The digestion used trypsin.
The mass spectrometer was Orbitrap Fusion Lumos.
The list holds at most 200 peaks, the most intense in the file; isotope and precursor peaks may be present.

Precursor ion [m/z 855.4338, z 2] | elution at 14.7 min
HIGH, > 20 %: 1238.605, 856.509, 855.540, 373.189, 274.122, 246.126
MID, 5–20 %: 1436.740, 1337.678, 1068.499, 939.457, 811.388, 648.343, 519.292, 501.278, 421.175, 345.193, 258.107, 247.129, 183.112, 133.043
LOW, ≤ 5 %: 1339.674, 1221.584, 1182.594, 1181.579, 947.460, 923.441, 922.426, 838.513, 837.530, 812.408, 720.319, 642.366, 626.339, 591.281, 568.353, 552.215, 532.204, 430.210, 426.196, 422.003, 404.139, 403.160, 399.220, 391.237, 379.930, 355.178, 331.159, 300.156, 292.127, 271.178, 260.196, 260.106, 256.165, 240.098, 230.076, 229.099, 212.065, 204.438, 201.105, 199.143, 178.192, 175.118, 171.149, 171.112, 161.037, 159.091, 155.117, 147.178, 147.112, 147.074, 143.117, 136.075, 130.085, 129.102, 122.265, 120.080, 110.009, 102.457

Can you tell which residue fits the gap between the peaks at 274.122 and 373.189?
The spacing comes out at 99.067. That corresponds to valine (V), residue mass 99.068.

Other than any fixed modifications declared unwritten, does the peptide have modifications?
Yes, the peptide has carbamidomethylation on C1.

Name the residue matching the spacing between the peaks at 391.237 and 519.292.
The residue mass of glutamine (Q) is 128.059, which matches the gap of 128.055.

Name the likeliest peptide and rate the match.
C[Carbamidomethyl]LVVGLEQYEQMLK, probability 99%

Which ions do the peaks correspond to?
246.126 a2; 274.122 b2; 373.189 b3; 1238.605 y10; 1337.678 y11; 1068.499 y8; 247.129 a2 isotope; 939.457 y7; 345.193 a3; 1436.740 y12; 519.292 y4; 648.343 y5; 133.043 a1; 258.107 EQ internal; 147.112 y1; 391.237 y3; 129.102 y1-H2O; 260.196 y2; 171.149 VV-CO internal; 922.426 y7-NH3; 256.165 VVG internal; 240.098 EQ-H2O internal; 136.075 imm(Y); 300.156 GLE internal; 355.178 b3-H2O; 130.085 y1-NH3; 143.117 GL-CO internal; 199.143 VV internal; 1181.579 y9; 1221.584 y10-NH3; 642.366 b6; 260.106 QM internal; 399.220 VGLE internal; 292.127 QY internal; 171.112 GL internal

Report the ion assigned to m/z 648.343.
The ion observed at m/z 648.343 is y5. It represents the last 5 residues (EQMLK), charge 1+.

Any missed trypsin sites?
It has none.

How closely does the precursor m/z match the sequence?
Error in ppm: +0.1 (calculated m/z 855.4337).